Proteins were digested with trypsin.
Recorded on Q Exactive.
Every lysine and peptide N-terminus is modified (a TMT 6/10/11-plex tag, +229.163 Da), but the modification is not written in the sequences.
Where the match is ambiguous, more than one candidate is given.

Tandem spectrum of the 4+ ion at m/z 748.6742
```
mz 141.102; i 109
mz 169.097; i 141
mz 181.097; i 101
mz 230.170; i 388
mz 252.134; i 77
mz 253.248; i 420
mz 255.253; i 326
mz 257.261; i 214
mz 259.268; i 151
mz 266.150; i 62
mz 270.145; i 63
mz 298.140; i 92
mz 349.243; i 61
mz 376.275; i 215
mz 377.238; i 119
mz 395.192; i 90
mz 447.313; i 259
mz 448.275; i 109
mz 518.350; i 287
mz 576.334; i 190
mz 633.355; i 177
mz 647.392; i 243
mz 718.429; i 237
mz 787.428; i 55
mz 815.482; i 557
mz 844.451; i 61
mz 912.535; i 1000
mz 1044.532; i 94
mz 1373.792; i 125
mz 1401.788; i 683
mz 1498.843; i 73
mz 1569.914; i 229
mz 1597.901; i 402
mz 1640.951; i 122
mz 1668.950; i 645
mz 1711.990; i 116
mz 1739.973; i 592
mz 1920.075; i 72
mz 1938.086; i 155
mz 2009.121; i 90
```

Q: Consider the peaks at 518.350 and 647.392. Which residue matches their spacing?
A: With a residue mass of 129.043, glutamate (E) matches the gap of 129.042.

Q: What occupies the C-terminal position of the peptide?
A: Lysine, K.

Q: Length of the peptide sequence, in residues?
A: Length: 25 residues.

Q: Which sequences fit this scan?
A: FAQGPGGAEKPVAAPTAAPPAEAAK (0.90)

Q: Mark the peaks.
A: 141.102 AP-CO internal, 169.097 AP internal, 230.170 tag ion, 252.134 APT-H2O internal, 266.150 APP internal, 270.145 APT internal, 298.140 PAE internal, 349.243 a1, 376.275 y1, 377.238 b1, 395.192 PPAE internal, 447.313 y2, 448.275 b2, 518.350 y3, 576.334 b3, 633.355 b4, 647.392 y4, 718.429 y5, 787.428 b6, 815.482 y6, 844.451 b7, 912.535 y7, 1044.532 b9, 1373.792 a10, 1401.788 b10, 1498.843 b11, 1569.914 a12, 1597.901 b12, 1640.951 a13, 1668.950 b13, 1711.990 a14, 1739.973 b14, 1920.075 b16-H2O, 1938.086 b16, 2009.121 b17